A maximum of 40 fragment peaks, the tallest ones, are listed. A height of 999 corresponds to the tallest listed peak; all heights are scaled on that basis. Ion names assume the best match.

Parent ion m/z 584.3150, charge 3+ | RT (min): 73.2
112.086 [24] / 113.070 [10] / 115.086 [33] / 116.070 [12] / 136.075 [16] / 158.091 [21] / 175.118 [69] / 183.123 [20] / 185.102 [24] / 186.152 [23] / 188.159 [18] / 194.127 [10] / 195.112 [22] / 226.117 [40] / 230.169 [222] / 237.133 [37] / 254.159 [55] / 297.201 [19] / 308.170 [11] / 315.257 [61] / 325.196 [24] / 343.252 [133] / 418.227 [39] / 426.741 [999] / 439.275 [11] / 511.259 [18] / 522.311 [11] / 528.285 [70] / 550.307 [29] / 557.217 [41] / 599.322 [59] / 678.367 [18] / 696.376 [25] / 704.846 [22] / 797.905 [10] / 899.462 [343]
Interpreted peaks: 175.118 (y1); 528.285 (y4); 599.322 (y5); 426.741 (y7 2+); 704.846 (y12 2+); 343.252 (b1); 899.462 (b6); 158.091 (y1-NH3); 511.259 (y4-NH3); 418.227 (y7-NH3 2+); 315.257 (a1); 226.117 (PQ internal); 254.159 (PR internal); 325.196 (PRA internal); 550.307 (PRAPQ internal); 557.217 (PSQED internal); 678.367 (PRAPQQ internal); 112.086 (R-NH3 immonium); 230.169 (whole tag)
Proposed peptide: [TMT6plex]-LPSQEDPRAPQQR (90%)
Molecular formula: C71[13C]4H124N23[15N]O24
Theoretical neutral mass: 1749.9325 Da
Error: -5.3 ppm
Share of listed intensity explained: 88%
Bonds covered: 5 of 12
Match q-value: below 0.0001
Taxon: Rattus norvegicus

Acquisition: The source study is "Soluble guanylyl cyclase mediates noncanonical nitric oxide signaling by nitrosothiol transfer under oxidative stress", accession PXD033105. The study covers Mus musculus and Rattus norvegicus. The protein sample was treated with trypsin for digestion. The peptides were measured on Q Exactive HF.